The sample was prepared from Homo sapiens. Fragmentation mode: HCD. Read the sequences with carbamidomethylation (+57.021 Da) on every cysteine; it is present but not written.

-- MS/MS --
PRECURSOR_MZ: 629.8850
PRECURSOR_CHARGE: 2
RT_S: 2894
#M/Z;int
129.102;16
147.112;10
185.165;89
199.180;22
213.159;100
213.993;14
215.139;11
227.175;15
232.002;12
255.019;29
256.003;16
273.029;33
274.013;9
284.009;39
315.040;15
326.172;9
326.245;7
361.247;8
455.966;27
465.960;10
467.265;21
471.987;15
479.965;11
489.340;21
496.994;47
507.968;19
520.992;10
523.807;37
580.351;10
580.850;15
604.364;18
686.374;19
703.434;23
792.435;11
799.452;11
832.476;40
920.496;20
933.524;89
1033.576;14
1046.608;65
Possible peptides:
1. VLLTEVDKLTK	99%
Modifications: none
Formula: C57H103N13O18
Precursor error: +0.8 ppm
Bond coverage: 9 of 10
From protein: Replication factor C subunit 3 (RFC3, P40938)
Protein's organism: Homo sapiens
Residues the ladder does not order: L9-T10
Fragment assignments: y1-18 129.102, y1 147.112, a2 185.165, internal LL-28 199.180, b2 213.159, internal LT 215.139, internal LL 227.175, b3 326.245, y3 361.247, y8^2+ 467.265, y4 489.340, y9^2+ 523.807, y10^2+ 580.351, y5 604.364, y6 703.434, y7 832.476, y8 933.524, y9 1046.608